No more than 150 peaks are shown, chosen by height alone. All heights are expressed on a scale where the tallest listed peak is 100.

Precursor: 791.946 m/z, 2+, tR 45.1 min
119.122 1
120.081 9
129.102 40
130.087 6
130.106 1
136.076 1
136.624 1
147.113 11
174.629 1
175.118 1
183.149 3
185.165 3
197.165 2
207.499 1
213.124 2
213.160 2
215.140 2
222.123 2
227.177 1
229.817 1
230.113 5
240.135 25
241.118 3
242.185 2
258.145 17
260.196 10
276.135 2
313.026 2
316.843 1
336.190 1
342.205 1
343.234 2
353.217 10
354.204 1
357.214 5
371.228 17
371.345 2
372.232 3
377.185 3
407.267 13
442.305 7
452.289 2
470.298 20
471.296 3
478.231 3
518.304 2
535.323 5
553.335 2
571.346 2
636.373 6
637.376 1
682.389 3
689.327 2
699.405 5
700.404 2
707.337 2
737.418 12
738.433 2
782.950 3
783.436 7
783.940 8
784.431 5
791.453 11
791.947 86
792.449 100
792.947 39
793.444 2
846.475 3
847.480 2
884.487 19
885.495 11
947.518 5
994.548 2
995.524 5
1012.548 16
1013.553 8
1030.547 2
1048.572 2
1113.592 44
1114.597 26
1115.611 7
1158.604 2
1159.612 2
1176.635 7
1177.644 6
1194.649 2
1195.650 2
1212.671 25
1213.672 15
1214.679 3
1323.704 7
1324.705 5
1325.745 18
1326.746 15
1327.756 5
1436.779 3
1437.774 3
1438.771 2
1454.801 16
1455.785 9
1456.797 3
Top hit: KEIVTQFTTQFLK
Conf.: firm
Other candidates: nothing close
PTMs: none | Chemical formula: C74H119N17O21 | Monoisotopic mass: 1581.8766 Da | Matched intensity: 92% | Bond coverage: 12 of 12
Fragment matches:
mz,ion
792.449,parent^2+ iso1
791.947,parent^2+
1113.592,y(9)
129.102,y(1)-H2O
792.947,parent^2+ iso2
1114.597,y(9) iso1
240.135,b(2)-H2O
1212.671,y(10)
470.298,b(4)
884.487,y(7)
1325.745,y(11)
371.228,b(3)
258.145,b(2)
1454.801,y(12)
1012.548,y(8)
1213.672,y(10) iso1
1326.746,y(11) iso1
407.267,y(3)
737.418,y(6)
885.495,y(7) iso1
147.113,y(1)
260.196,y(2)
353.217,b(3)-H2O
120.081,immonium F
1013.553,y(8) iso1
783.940,parent-NH3^2+ iso1
1323.704,b(11)
1176.635,b(10)
442.305,a(4)
783.436,parent-NH3^2+
1177.644,b(10) iso1
636.373,y(5)
130.087,y(1)-NH3
1324.705,b(11) iso1
535.323,y(4)
1327.756,y(11) iso2
699.405,b(6)
230.113,int(TQ)
995.524,y(8)-NH3
947.518,b(8)
682.389,b(6)-NH3
1436.779,b(12)
377.185,int(TQF)
478.231,int(TQFT)
1437.774,b(12) iso1
241.118,b(2)-NH3
782.950,parent-H2O^2+
1214.679,y(10) iso2
372.232,b(3) iso1
185.165,int(IV-CO)
846.475,b(7)
1159.612,b(10)-NH3
343.234,a(3)
553.335,b(5)-H2O
213.160,int(IV)
847.480,b(7) iso1
700.404,b(6) iso1
1438.771,b(12) iso2
452.289,b(4)-H2O
1048.572,b(9)
1030.547,b(9)-H2O
1194.649,y(10)-H2O
793.444,parent^2+ iso3
242.185,y(2)-H2O
1195.650,y(10)-H2O iso1
571.346,b(5)
1158.604,b(10)-H2O
994.548,y(8)-H2O
276.135,int(QF)
518.304,y(4)-NH3
637.376,y(5) iso1
354.204,b(3)-NH3
130.106,y(1)-H2O iso1
342.205,int(EIV)

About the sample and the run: Species of origin: Homo sapiens. The proteins underwent trypsin digestion. Acquired with HCD fragmentation.